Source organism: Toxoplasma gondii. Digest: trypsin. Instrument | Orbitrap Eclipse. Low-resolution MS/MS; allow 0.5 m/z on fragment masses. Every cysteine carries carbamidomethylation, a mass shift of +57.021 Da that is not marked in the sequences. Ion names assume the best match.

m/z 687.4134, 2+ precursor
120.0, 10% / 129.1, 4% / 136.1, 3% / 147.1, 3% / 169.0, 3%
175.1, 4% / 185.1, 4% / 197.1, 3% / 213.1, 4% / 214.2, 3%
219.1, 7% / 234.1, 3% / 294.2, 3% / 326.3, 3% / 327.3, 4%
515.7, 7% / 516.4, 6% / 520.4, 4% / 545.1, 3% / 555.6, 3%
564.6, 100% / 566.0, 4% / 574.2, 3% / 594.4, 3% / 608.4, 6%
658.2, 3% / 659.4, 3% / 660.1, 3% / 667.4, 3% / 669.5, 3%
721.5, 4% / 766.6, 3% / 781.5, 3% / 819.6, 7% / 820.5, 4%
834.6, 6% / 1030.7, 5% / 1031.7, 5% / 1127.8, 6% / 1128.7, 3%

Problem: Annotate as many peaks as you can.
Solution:
147.1	y_1
234.1	y_2
608.4	y_5
721.5	y_6
834.6	y_7
1030.7	y_9
1127.8	y_10
564.6	y_10²⁺
766.6	b_7
129.1	y_1-H2O
326.3	b_3-H2O
1128.7	y_10+i

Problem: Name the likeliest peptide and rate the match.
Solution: FVPPVLIFVQSK, firm, 99%

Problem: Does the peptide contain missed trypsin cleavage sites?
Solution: Count: 0.

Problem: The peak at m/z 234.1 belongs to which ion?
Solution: The ion observed at m/z 234.1 is y_2. It represents the last 2 residues (SK), charge 1+.